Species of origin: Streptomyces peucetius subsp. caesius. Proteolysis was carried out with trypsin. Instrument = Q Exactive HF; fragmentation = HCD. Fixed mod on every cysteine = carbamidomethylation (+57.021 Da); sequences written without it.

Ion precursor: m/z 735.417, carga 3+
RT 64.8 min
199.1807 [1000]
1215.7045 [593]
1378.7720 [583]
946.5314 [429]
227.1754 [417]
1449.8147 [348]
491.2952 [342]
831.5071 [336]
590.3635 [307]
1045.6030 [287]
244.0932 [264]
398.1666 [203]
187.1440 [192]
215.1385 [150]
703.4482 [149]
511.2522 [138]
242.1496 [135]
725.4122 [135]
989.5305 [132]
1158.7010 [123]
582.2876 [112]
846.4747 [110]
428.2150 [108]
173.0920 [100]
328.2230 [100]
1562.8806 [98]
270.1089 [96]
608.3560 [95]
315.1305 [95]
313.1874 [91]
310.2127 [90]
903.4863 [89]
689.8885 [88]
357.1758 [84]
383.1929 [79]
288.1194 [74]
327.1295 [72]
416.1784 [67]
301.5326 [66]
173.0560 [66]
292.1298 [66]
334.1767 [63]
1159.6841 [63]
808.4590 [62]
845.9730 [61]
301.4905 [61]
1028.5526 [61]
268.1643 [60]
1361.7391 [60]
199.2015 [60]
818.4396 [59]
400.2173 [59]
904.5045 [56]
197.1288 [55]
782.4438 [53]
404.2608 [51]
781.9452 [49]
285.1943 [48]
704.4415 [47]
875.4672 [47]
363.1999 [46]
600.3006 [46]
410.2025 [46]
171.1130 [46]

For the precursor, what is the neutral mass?
Multiplying (m/z − 1.00728) by 3 gives a neutral mass of 2203.229 Da.

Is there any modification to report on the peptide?
No, none.

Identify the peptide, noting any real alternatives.
ILTADGALAYGLVDQIVSTRK
ID confidence: 99%

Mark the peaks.
* 404.2608 = y3
* 491.2952 = y4
* 590.3635 = y5
* 703.4482 = y6
* 831.5071 = y7
* 946.5314 = y8
* 1045.6030 = y9
* 1158.7010 = y10
* 1215.7045 = y11
* 608.3560 = y11 2+
* 1378.7720 = y12
* 689.8885 = y12 2+
* 1449.8147 = y13
* 725.4122 = y13 2+
* 1562.8806 = y14
* 781.9452 = y14 2+
* 845.9730 = y16 2+
* 903.4863 = y17 2+
* 227.1754 = b2
* 328.2230 = b3
* 989.5305 = b10
* 1361.7391 = y12-NH3
* 310.2127 = b3-H2O
* 808.4590 = b9-H2O
* 1028.5526 = b11-H2O
* 199.1807 = a2
* 171.1130 = int(GL)
* 173.0560 = int(DG)
* 173.0920 = int(TA)
* 187.1440 = int(LT-CO)
* 197.1288 = int(LT-H2O)
* 215.1385 = int(LT)
* 242.1496 = int(QI)
* 244.0932 = int(DQ)
* 270.1089 = int(TAD-H2O)
* 288.1194 = int(TAD)
* 292.1298 = int(AYG)
* 313.1874 = int(GALA)
* 315.1305 = int(ADGA)
* 334.1767 = int(YGL)
* 357.1758 = int(DQI)
* 782.4438 = y14 2+ iso1
* 846.4747 = y16 2+ iso1

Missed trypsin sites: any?
Cleavage was missed after R20, for a total of 1.

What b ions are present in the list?
b2, b3 and b10.